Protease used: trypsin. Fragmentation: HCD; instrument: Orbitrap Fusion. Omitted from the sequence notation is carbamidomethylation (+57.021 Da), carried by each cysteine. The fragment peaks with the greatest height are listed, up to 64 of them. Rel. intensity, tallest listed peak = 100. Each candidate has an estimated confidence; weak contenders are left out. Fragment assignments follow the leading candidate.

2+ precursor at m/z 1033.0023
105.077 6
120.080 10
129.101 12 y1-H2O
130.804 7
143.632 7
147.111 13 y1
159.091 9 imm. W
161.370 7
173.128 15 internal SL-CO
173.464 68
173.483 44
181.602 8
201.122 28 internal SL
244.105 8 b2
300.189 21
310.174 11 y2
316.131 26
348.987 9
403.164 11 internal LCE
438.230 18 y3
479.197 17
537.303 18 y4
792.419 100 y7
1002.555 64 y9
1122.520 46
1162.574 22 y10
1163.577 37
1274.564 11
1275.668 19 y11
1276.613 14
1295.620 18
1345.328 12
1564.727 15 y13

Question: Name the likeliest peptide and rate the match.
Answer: GWGSLCELCPLPGTVQYK (confidence 99%)

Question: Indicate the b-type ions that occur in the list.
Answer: b2.

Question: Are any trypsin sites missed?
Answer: The peptide contains none.

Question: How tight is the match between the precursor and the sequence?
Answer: Calculated m/z 1032.9977 implies an error of +4.4 ppm.

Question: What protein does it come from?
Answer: Fibrillin-2-like protein (ROHU_007003, A0A498MW06), residues 2279 to 2296.